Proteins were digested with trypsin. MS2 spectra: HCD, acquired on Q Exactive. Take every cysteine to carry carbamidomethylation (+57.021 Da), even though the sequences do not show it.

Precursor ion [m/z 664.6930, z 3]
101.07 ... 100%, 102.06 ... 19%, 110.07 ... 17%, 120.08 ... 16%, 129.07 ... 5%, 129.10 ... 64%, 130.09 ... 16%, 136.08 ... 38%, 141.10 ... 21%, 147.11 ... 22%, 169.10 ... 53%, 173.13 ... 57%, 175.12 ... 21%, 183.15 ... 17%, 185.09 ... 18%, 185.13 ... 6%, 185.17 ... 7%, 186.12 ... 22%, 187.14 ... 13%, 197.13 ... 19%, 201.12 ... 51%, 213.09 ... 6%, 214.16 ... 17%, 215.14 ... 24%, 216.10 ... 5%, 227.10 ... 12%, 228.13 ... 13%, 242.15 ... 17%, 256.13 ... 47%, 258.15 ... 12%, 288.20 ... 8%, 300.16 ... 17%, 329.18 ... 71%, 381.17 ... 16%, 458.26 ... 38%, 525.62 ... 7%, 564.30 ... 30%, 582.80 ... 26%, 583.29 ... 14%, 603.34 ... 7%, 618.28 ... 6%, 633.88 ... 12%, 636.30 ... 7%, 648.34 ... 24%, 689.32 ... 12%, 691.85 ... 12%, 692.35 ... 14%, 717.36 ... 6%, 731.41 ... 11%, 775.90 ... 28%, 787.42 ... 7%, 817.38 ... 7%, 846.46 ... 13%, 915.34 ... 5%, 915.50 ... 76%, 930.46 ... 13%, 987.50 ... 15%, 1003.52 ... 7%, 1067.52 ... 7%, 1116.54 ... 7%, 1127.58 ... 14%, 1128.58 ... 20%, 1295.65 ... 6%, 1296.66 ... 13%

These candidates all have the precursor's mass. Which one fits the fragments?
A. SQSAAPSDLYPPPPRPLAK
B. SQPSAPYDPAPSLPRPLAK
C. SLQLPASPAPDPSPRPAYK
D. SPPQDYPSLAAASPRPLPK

Candidate C: SLQLPASPAPDPSPRPAYK. Count of matched b and y ions: 2 for A, 2 for B, 12 for C and 2 for D.

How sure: 0.99
Marked peaks: y1+ (147.11), y6+ (731.41), y8+ (915.50), y8++ (458.26), y10+ (1127.58), y10++ (564.30), y12+ (1295.65), y12++ (648.34), y13++ (691.85), y15++ (775.90), b2+ (201.12), b3+ (329.18), y1-H2O+ (129.10), y1-NH3+ (130.09), a2+ (173.13), int PAS (256.13), int PAPD (381.17), Q immonium (101.07), Y immonium (136.08), y13++ iso1 (692.35)